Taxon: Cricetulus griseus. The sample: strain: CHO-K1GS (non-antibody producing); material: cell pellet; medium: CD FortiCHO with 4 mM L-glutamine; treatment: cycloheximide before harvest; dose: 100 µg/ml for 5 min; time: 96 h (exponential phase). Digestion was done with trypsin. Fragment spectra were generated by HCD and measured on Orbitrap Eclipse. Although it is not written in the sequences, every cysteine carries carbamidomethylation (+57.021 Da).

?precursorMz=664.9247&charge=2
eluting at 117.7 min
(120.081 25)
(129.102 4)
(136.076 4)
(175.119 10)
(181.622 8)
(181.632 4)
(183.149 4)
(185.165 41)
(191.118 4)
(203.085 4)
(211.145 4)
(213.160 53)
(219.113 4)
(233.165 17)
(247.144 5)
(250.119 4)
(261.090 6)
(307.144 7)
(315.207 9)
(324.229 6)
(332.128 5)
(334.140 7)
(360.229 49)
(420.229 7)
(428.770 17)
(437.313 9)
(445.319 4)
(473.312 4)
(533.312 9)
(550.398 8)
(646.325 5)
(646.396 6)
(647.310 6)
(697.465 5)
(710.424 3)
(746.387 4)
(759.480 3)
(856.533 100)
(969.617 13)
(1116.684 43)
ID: IVFIPLLLLCK (prob. 99%)
Monoisotopic mass: 1327.8302 Da | Precursor mass error: +3.5 ppm | Share of listed intensity explained: 80% | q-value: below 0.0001 | Neutral mass: 1327.835 Da
Peak assignments: 120.081 -> immonium F, 129.102 -> y_1-H2O, 183.149 -> internal IP-CO, 185.165 -> a_2, 211.145 -> internal IP, 213.160 -> b_2, 247.144 -> internal VF, 307.144 -> y_2, 324.229 -> internal IPL, 360.229 -> b_3, 420.229 -> y_3, 428.770 -> y_7(2+), 437.313 -> internal IPLL, 445.319 -> a_4, 473.312 -> b_4, 533.312 -> y_4, 550.398 -> internal PLLLL, 646.396 -> y_5, 710.424 -> internal PLLLLC, 759.480 -> y_6, 856.533 -> y_7, 969.617 -> y_8, 1116.684 -> y_9